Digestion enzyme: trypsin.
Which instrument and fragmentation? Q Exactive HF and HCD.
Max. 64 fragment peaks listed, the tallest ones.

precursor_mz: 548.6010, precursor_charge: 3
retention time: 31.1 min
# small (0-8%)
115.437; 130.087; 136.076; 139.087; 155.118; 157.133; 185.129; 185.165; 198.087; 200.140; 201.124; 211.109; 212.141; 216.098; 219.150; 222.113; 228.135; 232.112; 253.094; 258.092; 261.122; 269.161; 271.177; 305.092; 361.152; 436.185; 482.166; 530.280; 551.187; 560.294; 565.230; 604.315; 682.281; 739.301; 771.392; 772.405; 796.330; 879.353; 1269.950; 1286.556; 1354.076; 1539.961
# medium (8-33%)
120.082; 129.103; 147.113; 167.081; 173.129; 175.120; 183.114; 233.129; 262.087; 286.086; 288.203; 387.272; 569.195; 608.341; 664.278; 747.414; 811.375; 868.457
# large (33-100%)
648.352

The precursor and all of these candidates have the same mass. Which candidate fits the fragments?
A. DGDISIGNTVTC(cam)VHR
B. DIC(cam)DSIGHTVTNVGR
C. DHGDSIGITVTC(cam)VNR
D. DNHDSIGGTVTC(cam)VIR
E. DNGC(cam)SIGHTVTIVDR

Answer: D

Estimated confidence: 99%
What each peak is: {"175.120": "y1", "198.087": "internal GGT-H2O", "216.098": "internal GGT", "228.135": "internal IGG", "271.177": "y2-NH3", "288.203": "y2", "361.152": "b7-H2O 2+", "387.272": "y3", "482.166": "b4", "530.280": "y4-NH3", "551.187": "b5-H2O", "569.195": "b5", "648.352": "y5", "664.278": "b6-H2O", "682.281": "b6", "739.301": "b7", "747.414": "y6", "796.330": "b8", "879.353": "b9-H2O"}